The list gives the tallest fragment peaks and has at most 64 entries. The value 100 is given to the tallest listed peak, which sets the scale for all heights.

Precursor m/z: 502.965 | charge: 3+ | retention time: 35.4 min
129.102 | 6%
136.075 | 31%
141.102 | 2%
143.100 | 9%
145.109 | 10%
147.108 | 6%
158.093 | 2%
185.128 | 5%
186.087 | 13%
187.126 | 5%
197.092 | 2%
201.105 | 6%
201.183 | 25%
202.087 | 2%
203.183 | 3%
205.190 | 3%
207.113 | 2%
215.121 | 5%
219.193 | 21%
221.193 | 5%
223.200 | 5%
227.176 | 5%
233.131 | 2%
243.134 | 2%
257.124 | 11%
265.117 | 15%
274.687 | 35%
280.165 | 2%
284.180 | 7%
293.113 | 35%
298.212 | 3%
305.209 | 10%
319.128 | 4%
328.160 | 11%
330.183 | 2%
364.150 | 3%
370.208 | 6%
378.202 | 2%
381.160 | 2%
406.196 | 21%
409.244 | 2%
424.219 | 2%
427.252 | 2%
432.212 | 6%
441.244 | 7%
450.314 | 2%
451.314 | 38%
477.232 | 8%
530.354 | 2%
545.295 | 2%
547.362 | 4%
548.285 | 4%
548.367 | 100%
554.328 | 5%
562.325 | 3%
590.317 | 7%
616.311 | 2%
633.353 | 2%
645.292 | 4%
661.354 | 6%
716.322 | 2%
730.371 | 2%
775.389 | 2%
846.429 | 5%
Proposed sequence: YEILAANAIPK[iTRAQ8plex]
Probability: 0.99
Runners-up: n/a
Formula: C63[13C]7H115N16[15N]O19
Calculated mass: 1505.8760 Da
Observed mass: 1505.873 Da
Order taken from the database: Y1-E2, L4-A5
Matched peaks: 136.075 immonium Y, 185.128 internal LA, 186.087 internal AN, 227.176 internal IL, 243.134 internal EI, 257.124 internal AAN, 265.117 a2, 274.687 y2++, 293.113 b2, 298.212 internal ILA, 305.209 tag ion, 328.160 internal AANA, 370.208 internal LAAN, 378.202 a3, 406.196 b3, 427.252 internal EILA, 451.314 y1, 530.354 y2-H2O, 548.367 y2, 590.317 b5, 633.353 a6, 661.354 b6, 775.389 b7, 846.429 b8

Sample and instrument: Protein cleavage by trypsin. Instrument of acquisition: Q Exactive.